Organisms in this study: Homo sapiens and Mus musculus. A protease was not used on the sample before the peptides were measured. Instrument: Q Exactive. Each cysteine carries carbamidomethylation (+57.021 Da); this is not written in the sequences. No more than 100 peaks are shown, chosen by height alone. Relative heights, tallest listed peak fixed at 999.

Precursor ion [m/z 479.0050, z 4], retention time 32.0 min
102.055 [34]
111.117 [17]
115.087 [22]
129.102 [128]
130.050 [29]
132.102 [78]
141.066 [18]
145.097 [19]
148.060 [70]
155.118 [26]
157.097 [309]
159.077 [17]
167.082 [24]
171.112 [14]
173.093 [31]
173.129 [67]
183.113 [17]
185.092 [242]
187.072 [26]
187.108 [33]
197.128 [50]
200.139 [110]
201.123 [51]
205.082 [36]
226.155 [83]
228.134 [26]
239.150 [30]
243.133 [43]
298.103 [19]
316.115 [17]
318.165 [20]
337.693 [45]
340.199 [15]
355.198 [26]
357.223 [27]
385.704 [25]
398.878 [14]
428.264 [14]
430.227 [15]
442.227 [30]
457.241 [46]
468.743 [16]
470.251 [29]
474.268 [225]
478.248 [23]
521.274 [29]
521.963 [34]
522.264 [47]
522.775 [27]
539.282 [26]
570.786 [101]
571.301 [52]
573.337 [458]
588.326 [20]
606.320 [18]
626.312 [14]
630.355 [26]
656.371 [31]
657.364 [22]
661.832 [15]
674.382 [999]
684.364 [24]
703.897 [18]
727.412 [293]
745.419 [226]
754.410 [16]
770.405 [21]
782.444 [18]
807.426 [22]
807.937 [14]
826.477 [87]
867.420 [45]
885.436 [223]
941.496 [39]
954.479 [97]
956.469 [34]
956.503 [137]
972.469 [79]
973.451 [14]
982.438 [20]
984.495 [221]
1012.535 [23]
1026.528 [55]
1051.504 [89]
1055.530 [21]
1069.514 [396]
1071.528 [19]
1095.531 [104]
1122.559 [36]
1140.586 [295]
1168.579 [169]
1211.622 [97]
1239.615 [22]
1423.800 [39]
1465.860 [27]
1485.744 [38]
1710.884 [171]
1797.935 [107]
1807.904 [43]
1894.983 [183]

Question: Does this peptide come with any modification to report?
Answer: Negative.

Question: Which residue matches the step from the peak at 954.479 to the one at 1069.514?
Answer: Gap of 115.035 observed, consistent with residue mass 115.027 for aspartate (D).

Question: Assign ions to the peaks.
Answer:
m/z 102.06: E immonium
m/z 130.05: y1-18
m/z 145.10: int AT-28
m/z 148.06: y1
m/z 157.10: a2
m/z 167.08: b2-18
m/z 171.11: int VA
m/z 173.09: int AT
m/z 173.13: int TV-28
m/z 183.11: int TV-18
m/z 185.09: b2
m/z 187.07: y2-18
m/z 201.12: int TV
m/z 205.08: y2
m/z 226.16: int PK
m/z 298.10: int EAD-18
m/z 316.12: int EAD
m/z 318.17: y3
m/z 337.69: y6(2+)
m/z 355.20: int PKE
m/z 357.22: int TVR
m/z 428.26: int ATVR
m/z 442.23: b8(2+)
m/z 457.24: y4-17
m/z 468.74: b9-18(2+)
m/z 474.27: y4
m/z 521.27: b5-18
m/z 522.26: b5-17
m/z 539.28: b5
m/z 571.30: y11-18(2+)
m/z 573.34: y5
m/z 626.31: b6
m/z 656.37: y6-18
m/z 657.36: y6-17
m/z 661.83: b13-18(2+)
m/z 674.38: y6
m/z 727.41: y7-18
m/z 745.42: y7
m/z 754.41: b7
m/z 807.43: y15-18(2+)
m/z 826.48: y8-18
m/z 941.50: y9-18
m/z 954.48: b9
m/z 1012.54: y10-18
m/z 1051.50: b10-18
m/z 1069.51: b10
m/z 1140.59: a11
m/z 1168.58: b11
m/z 1211.62: a12
m/z 1239.62: b12
m/z 1485.74: y14-18
m/z 1710.88: y16-18
m/z 1797.94: y17-18

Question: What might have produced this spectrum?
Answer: PSPKESKEADVATVRLGE
Reliability: 99%
Other contenders: -

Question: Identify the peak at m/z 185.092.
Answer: m/z 185.092, ion b2, the first 2 residues (PS), charge 1+.

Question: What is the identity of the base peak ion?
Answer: The peak at m/z 674.382 is y6: the last 6 residues (TVRLGE), charge 1+.